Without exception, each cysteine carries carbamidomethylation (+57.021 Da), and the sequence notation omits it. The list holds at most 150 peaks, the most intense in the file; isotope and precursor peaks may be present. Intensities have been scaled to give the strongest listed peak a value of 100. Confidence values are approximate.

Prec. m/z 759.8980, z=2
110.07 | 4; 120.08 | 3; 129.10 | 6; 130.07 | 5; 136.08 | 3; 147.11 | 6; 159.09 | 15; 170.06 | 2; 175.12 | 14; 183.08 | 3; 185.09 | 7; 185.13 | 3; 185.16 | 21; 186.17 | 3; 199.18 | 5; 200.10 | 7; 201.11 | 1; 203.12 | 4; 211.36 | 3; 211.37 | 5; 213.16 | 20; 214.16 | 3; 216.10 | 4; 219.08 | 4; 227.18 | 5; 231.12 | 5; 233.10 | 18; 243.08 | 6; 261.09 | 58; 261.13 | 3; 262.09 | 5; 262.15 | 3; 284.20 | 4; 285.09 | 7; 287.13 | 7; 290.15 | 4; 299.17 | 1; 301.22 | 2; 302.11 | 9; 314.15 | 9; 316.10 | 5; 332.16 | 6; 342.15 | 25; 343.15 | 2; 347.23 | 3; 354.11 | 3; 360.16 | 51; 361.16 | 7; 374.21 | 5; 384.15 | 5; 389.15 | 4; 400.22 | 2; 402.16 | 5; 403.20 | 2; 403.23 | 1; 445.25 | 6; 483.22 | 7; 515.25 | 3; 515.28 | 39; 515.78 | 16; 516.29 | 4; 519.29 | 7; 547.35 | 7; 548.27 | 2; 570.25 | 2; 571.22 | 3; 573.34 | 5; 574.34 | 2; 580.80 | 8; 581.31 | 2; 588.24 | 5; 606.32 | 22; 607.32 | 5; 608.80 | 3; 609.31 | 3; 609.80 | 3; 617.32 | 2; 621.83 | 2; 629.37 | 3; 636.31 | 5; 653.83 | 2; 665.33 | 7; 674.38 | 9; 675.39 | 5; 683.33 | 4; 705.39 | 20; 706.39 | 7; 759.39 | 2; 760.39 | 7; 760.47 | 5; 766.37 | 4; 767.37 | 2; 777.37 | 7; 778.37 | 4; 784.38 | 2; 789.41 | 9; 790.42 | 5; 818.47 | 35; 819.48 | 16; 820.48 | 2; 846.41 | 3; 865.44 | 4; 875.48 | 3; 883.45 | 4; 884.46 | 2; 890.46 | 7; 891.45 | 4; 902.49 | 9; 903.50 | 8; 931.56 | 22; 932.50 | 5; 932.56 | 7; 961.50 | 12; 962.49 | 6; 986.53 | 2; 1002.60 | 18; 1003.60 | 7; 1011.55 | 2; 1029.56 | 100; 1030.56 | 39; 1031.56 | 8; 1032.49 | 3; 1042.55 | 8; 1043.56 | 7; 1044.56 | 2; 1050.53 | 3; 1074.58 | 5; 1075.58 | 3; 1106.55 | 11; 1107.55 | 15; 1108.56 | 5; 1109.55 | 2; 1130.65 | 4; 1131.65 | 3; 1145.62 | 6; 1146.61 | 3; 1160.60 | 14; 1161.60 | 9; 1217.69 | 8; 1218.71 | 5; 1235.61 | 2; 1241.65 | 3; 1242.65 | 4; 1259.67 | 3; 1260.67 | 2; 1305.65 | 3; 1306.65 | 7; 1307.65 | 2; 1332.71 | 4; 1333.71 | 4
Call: WDSQAILVSGTVSR - very strong
Cleavages seen: 11 of 13
Protein: Hypothetical lipoprotein (H16_B2304, Q0JYT8)
Protein positions: 73-86
Fragment annotation:
159.09  W immonium
175.12  y1
262.15  y2
287.13  int SQA
302.11  b2
389.15  b3
400.22  int SQAI
402.16  int DSQA
519.29  y5
571.22  b5-17
588.24  b5
606.32  y6
607.32  y6 M+1
705.39  y7
706.39  y7 M+1
818.47  y8
819.48  y8 M+1
820.48  y8 M+2
931.56  y9
932.56  y9 M+1
1002.60  y10
1003.60  y10 M+1
1130.65  y11
1131.65  y11 M+1
1217.69  y12
1332.71  y13
1333.71  y13 M+1
Further peaks fit a co-eluting peptide: EMVMPGDNVSITVK, charge 2, m/z 760.38; its peaks: y1 147.11, b2 261.09, y3 347.23, b3 360.16, y5 547.35, y8 875.48, y9 932.50, y10 1029.56, y11 1160.60, y12 1259.67

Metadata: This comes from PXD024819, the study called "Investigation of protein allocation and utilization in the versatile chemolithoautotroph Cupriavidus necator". The sample under study is from Cupriavidus necator H16. The study asks how the chemolithoautotroph Cupriavidus necator H16 allocates its proteome across growth conditions. Cells were grown in chemostats limited by fructose, formate, succinate or ammonium, with the dilution (growth) rate raised stepwise from 0.05 to 0.25 per hour. Steady-state proteomes were quantified label-free and used to constrain a resource balance analysis model. Sample conditions: strain: H16 (DSM 428); genome: GCA_000009285.2; material: whole cells; setting: chemostat steady state; medium: minimal medium, ammonium limitation (fructose carbon source); dilution rate: 0.20 per hour. Protease used: trypsin. Fragmentation: HCD; instrument: Q Exactive HF.